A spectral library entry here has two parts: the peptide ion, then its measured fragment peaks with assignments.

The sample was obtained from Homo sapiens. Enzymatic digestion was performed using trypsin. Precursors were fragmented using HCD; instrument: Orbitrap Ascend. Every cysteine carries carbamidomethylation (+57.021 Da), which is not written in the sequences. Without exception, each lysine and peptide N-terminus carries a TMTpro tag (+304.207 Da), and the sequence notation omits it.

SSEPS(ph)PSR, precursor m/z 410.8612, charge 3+
139.086 6
157.097 5 int(PS-CO)
158.092 8 y1-NH3
167.081 33 int(PS-H2O)
175.119 30 y1
180.105 7 y3 2+
185.092 5 int(PS)
195.076 5
199.071 9
209.091 4
214.616 10 y4-H3PO4 2+
228.613 10
237.063 5 int(PS(ph)-CO)
262.150 18 y2
263.142 6 y5-H3PO4 2+
265.058 15 int(PS(ph))
272.147 12
305.213 13 intact tag
312.130 40 y5 2+
318.658 7
341.193 7 y3-H2O
359.203 66 y3
364.250 7 a1
374.235 19
392.246 42 b1
428.224 35 y4-H3PO4
438.209 5
443.257 7
446.235 7
451.283 16 a2
456.219 100
461.267 42 b2-H2O
479.278 55 b2
495.267 4
525.277 82 y5-H3PO4
526.202 4 y4
580.325 32 a3
590.310 6 b3-H2O
608.320 48 b3
636.309 13
Est. probability: 0.99

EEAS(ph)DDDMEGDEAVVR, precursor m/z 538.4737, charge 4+
142.097 5
143.118 5
173.055 8 int(GD)
175.119 38 y1
185.055 7
219.079 5
245.076 9 int(DE)
256.092 5
257.160 12 y2-NH3
261.090 7 int(ME)
274.187 48 y2
284.087 9 int(EGD-H2O)
302.097 7 int(EGD)
305.214 5 intact tag
373.255 55 y3
409.696 10
415.108 5
434.256 39 b1
444.292 75 y4
458.204 5
467.209 20
486.146 8
506.712 6
515.718 22
524.221 6
524.723 100
555.324 15 y5-H2O
563.299 46 b2
573.335 41 y5
634.336 9 b3
688.361 15 y6
727.373 5 y7-H2O
745.383 43 y7
856.414 6 y8-H2O
874.425 14 y8
933.411 11 b6-H3PO4
1030.427 14
1048.437 78 b7-H3PO4
1146.415 9 b7
1179.479 10 b8-H3PO4
Est. probability: 0.99

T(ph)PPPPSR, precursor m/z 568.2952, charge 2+
175.119 7 y1
210.122 2
229.158 3
238.117 4
248.193 4
272.171 5
326.673 3
388.251 72
392.246 4
396.223 2
406.261 5
439.229 4 y4-NH3
456.255 6 y4
486.228 3 b1
493.276 2
494.259 2
510.302 5
519.306 82 precursor-H3PO4 2+
528.311 70
536.282 3 y5-NH3
553.308 9 y5
559.289 3 precursor-H2O 2+
576.331 2
632.350 4 y6-H2O
633.334 5 y6-NH3
650.361 100 y6
705.374 3
733.398 2
787.409 3
790.419 5
875.472 2
876.468 8
877.467 9
879.477 3
880.478 6
881.481 6
882.487 8
883.486 8
894.480 2
900.501 2
Est. probability: 0.98

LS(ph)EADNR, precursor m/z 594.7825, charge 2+
158.092 2 y1-NH3
175.119 6 y1
230.170 2
255.109 2
272.135 8 y2-NH3
289.161 46 y2
305.214 1 intact tag
390.303 1 a1
404.188 2 y3
418.298 3 b1
475.225 4 y4
487.319 3 b2-H3PO4
536.788 5
537.279 2
545.793 100 precursor-H3PO4 2+
554.799 18
604.267 3 y5
616.362 4 b3-H3PO4
673.289 2 y6-H3PO4
687.399 2 b4-H3PO4
802.425 26 b5-H3PO4
820.437 4
861.417 3
900.403 2 b5
912.415 2
915.426 1
916.462 2 b6-H3PO4
917.438 2
918.437 3
928.447 2
929.444 7
930.443 8
932.452 4
933.453 8
934.456 11
935.461 14
948.453 1
952.470 1
962.448 1
Est. probability: 0.99